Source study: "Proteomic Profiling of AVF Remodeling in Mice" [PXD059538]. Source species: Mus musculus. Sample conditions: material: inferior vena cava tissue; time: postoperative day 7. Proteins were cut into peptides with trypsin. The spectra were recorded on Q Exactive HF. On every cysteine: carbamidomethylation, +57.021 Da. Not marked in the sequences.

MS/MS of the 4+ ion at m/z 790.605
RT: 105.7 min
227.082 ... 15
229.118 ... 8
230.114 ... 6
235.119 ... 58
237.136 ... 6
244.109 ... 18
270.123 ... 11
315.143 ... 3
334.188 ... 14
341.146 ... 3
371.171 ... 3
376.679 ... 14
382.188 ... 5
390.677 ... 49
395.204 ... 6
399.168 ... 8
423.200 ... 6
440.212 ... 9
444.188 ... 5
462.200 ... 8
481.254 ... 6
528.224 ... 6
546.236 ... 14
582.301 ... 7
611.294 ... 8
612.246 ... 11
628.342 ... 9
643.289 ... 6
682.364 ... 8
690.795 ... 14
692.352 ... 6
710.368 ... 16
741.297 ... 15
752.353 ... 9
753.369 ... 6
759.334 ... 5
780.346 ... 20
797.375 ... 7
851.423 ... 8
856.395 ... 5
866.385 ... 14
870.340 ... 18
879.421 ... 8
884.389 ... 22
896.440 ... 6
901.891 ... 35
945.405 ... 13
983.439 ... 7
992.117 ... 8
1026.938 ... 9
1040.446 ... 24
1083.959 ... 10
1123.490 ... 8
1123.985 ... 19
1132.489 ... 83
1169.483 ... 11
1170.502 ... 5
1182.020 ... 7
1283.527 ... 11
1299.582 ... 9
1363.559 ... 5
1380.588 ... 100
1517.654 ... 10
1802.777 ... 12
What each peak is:
mz,ion
230.114,internal GAT
235.119,internal PH
237.136,internal HV
244.109,b2
315.143,b3
334.188,internal PHV
341.146,internal PNE
382.188,internal FPH
423.200,internal PSTH
462.200,internal PNYS
481.254,internal FPHV
690.795,y11^2+
741.297,y5
797.375,b7
866.385,y22^3+
870.340,y6
896.440,b8
901.891,y15^2+
945.405,y16^2+
1026.938,y17^2+
1040.446,y8
1083.959,y18^2+
1123.490,y19-18^2+
1123.985,y19-17^2+
1132.489,y19^2+
1169.483,y9
1182.020,y20^2+
1283.527,y10
1363.559,y11-17
1380.588,y11
1517.654,y12
1802.777,y15
Assignment: WGATFPHVPNYSPSTHPNEGLEENYCR, probability 99%
Modified residues: only the fixed ones
Elemental formula: C140H195N39O44S
Explained intensity: 63%
Observed mass: 3158.391 Da